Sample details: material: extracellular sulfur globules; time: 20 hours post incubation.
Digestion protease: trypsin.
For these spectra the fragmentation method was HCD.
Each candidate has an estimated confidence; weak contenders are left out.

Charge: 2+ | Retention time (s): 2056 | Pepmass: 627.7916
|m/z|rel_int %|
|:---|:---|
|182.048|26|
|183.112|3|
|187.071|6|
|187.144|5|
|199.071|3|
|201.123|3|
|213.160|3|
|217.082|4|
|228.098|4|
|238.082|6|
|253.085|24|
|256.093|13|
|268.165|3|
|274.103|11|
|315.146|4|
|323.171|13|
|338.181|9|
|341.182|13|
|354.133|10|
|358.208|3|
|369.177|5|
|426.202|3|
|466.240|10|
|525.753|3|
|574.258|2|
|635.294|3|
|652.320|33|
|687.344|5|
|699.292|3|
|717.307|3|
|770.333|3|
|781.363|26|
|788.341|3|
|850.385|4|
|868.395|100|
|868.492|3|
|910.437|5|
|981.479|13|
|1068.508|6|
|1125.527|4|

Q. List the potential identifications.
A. EGSISEWQYR, 0.99

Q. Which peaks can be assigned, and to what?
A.
183.112 int. SI-H2O
187.071 b2+
199.071 int. SE-H2O
201.123 int. SI
217.082 int. SE
256.093 b3-H2O+
274.103 b3+
315.146 int. WQ
338.181 y2+
369.177 b4-H2O+
466.240 y3+
525.753 y8-H2O++
635.294 y4-NH3+
652.320 y4+
781.363 y5+
850.385 y6-H2O+
868.395 y6+
981.479 y7+
1068.508 y8+
1125.527 y9+

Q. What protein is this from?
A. Fumarate hydratase class I (fumA, Q8KE57), residues 281 to 290.

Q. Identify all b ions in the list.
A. b2 and b3.

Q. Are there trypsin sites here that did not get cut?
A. The peptide contains none.